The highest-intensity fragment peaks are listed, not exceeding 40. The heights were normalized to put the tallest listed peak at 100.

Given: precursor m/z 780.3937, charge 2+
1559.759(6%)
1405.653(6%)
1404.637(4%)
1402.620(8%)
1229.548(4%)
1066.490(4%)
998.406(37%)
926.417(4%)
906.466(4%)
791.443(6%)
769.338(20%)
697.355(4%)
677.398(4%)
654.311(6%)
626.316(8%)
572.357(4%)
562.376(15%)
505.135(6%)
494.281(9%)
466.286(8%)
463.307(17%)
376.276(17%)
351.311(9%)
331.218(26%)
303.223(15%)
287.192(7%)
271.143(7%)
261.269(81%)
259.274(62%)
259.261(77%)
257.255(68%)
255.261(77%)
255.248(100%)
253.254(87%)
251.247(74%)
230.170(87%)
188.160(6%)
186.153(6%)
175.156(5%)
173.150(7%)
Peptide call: [TMT6plex]-TYC[Carbamidomethyl]DNDVSK[TMT6plex], probability 0.99
Chemical formula: C60[13C]8H108N14[15N]2O23S
Theoretical neutral mass: 1558.7703 Da
Intensity explained: 28%
Bonds covered: 8 of 8
From protein: Peroxisomal multifunctional enzyme type 2 (MGAL_10B024221, A0A8B6HP91)
Order not shown by the fragments: none
Ion assignments: {"376.276": "y1 +K[TMT6plex]", "463.307": "y2 +S", "562.376": "y3 +V", "677.398": "y4 +D", "791.443": "y5 +N", "906.466": "y6 +D", "1066.490": "y7 +C[Carbamidomethyl]", "331.218": "b1 +[TMT6plex]-T", "494.281": "b2 +Y", "654.311": "b3 +C[Carbamidomethyl]", "769.338": "b4 +D", "998.406": "b6 +ND", "303.223": "a1", "466.286": "a2", "626.316": "a3", "230.170": "whole tag"}

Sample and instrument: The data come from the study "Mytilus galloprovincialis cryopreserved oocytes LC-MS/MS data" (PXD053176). Material from Mytilus galloprovincialis was analysed. Conditions of this sample: material: oocytes; multiplexed conditions: seawater control, DMSO 1.5 M, ethylene glycol 1.5 M, each cryoprotectant with flash freezing or monitored slow freezing; fraction: 2. Digest: trypsin. Data acquired on LTQ Orbitrap Elite.